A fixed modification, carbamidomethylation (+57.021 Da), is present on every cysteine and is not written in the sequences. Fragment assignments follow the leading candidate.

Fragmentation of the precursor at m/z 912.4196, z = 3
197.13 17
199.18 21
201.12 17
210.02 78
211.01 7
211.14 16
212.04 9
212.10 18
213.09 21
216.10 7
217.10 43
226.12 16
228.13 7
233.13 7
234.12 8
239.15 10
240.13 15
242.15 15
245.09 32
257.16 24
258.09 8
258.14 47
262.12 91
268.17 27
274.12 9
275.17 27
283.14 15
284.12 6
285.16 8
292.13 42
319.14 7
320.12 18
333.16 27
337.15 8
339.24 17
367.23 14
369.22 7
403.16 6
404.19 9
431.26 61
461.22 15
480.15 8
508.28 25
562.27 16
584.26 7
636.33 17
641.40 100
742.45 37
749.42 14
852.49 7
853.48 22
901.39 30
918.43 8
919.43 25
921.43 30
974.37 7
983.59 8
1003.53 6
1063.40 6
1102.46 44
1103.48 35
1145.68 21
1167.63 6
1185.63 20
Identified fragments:
m/z 275.17: y2 +QK
m/z 431.26: y4 +GV
m/z 641.40: y6 +PI
m/z 742.45: y7 +T
m/z 983.59: y9 +LQ
m/z 1185.63: y11 +SD
m/z 262.12: b2 +FN
m/z 333.16: b3 +A
m/z 257.16: y2-H2O
m/z 258.14: y2-NH3
m/z 852.49: y8-H2O
m/z 853.48: y8-NH3
m/z 1167.63: y11-H2O
m/z 245.09: b2-NH3
m/z 234.12: a2
m/z 268.17: int PIG
m/z 285.16: int GVQ
m/z 367.23: int PIGV
Best match: FNACDMEGHNFQVSDLQTPIGVQK, 90%
Modifications: only the fixed ones
Monoisotopic mass: 2734.2479 Da
Precursor mass error: -4.0 ppm
Bonds covered: 8 of 23
Neutral mass: 2734.237 Da

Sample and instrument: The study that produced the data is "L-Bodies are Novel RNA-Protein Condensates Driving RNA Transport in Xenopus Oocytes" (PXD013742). The sample was prepared from Xenopus laevis. Digestion: trypsin. Spectra from Q Exactive.